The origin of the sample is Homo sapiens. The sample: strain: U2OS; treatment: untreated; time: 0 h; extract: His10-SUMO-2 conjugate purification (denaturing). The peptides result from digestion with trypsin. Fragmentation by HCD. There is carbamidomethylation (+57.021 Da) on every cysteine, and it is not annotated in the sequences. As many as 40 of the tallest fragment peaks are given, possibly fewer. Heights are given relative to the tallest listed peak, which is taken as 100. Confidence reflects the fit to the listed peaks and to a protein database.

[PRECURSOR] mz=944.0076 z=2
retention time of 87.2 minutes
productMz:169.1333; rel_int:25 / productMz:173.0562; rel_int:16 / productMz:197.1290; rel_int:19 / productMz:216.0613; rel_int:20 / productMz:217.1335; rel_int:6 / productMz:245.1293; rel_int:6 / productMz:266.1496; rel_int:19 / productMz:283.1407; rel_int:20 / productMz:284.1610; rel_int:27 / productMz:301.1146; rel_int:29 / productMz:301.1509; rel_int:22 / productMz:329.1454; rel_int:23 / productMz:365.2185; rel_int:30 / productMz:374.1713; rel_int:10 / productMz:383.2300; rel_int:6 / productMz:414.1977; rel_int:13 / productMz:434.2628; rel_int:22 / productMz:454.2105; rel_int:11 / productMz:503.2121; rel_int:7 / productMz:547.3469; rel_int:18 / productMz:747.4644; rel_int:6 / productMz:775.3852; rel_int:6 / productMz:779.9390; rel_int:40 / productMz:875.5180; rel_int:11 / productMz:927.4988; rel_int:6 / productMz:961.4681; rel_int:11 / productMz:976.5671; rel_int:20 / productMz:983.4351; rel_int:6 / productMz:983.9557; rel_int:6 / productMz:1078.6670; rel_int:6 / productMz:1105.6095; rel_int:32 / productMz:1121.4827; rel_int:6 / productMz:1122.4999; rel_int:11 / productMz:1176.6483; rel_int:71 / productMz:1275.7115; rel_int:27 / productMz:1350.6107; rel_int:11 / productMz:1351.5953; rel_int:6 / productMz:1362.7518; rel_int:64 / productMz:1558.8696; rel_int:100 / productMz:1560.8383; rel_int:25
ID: [+43.0058]-DGIPVSVAETQTVISSIK - 99%
Mods: carbamylation on the N-terminus; Molecular formula: C81H139N21O30; Precursor error: +0.5 ppm; Matched intensity: 70%; Protein match: Zinc finger protein 106 (ZNF106, Q9H2Y7); Residues: 1487-1504; Stretches of unproven order: D1-G2, P4-V5, T12-V13, S15-K18
Fragment assignments:
  1558.8696 y15
  1176.6483 y11
  1362.7518 y13
  779.9390 y15^2+
  1105.6095 y10
  284.1610 PVS internal
  1275.7115 y12
  169.1333 PV-CO internal
  329.1454 b3
  434.2628 y4
  301.1509 a3
  976.5671 y9
  216.0613 b2
  266.1496 PVS-H2O internal
  197.1290 PV internal
  547.3469 y5
  875.5180 y8
  383.2300 PVSV internal
  747.4644 y7